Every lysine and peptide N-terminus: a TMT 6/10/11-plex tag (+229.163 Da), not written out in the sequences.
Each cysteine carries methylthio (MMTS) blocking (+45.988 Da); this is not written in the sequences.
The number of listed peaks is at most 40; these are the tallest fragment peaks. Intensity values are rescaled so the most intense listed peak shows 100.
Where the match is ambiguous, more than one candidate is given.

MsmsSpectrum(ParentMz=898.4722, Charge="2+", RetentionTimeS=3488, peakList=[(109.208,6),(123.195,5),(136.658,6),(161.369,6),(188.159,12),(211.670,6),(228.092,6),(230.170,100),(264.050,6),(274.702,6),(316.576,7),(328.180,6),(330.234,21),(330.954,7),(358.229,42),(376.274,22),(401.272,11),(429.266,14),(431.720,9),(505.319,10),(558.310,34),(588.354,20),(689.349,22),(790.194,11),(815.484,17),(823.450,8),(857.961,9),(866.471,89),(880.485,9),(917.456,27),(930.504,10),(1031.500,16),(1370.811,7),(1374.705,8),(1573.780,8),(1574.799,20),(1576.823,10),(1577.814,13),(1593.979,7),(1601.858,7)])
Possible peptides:
1) QAEMLDNLM(+15.99)EK	99%
Theoretical neutral mass: 1794.9262 Da
Error: +2.1 ppm
Backbone bonds with an ion: 8 of 10
Taxon: Oryctolagus cuniculus
Observed mass: 1794.930 Da
Peak annotations: whole tag at 230.170, precursor-CH4SO^2 at 866.471, b1 at 358.229, b3 at 558.310, b6 at 917.456, y1 at 376.274, b4 at 689.349, a1 at 330.234, y3-CH4SO at 588.354, y5-CH4SO at 815.484, b7 at 1031.500, b2 at 429.266, a2 at 401.272, y6-CH4SO at 930.504, y2 at 505.319, y10-CH4SO at 1374.705

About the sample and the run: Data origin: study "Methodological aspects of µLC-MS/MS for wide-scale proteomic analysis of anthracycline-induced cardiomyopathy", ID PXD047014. The biological source of the sample is Oryctolagus cuniculus. Enzyme: trypsin. The peptide ions were fragmented by HCD; the mass spectrometer was Q Exactive.